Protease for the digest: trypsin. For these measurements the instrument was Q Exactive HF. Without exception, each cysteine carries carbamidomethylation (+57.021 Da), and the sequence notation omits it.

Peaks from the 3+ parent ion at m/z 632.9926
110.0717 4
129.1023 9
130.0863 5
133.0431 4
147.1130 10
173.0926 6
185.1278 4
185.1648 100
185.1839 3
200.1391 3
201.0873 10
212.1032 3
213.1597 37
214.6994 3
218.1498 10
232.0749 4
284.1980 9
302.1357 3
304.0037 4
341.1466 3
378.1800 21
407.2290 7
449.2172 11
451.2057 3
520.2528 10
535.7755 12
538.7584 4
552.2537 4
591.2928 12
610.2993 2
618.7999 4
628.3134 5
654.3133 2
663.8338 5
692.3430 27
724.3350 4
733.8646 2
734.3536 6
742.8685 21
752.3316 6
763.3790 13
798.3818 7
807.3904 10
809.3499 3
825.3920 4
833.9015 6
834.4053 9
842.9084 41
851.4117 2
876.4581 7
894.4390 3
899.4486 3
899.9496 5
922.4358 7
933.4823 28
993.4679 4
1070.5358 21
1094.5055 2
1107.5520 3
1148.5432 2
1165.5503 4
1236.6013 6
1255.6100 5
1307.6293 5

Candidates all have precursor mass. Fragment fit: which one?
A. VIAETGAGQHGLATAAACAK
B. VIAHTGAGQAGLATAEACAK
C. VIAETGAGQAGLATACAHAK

VIAETGAGQHGLATAAACAK, labeled A. b and y ions matched in the spectrum: 21 for A, 9 for B and 14 for C.

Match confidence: 99%
Explained peaks:
- 185.1648: a2
- 842.9084: y18 2+
- 213.1597: b2
- 933.4823: y10
- 692.3430: y7
- 1070.5358: y11
- 378.1800: y3
- 742.8685: y16 2+
- 763.3790: y8
- 591.2928: y6
- 535.7755: y11 2+
- 449.2172: y4
- 201.0873: int. AE
- 218.1498: y2
- 807.3904: y17 2+
- 520.2528: y5
- 147.1130: y1
- 834.4053: y18-H2O 2+ M+1
- 284.1980: b3
- 129.1023: y1-H2O
- 876.4581: y9
- 798.3818: y17-H2O 2+
- 734.3536: y16-NH3 2+
- 173.0926: int. AT
- 833.9015: y18-H2O 2+
- 130.0863: y1-NH3
- 899.9496: y19 2+ M+1
- 1255.6100: y13
- 663.8338: y14 2+
- 628.3134: y13 2+
- 110.0717: immonium H
- 185.1278: int. IA
- 232.0749: int. AC
- 133.0431: immonium C(cam)
- 200.1391: y2-H2O
- 899.4486: y19 2+
- 302.1357: int. AET
- 733.8646: y16-H2O 2+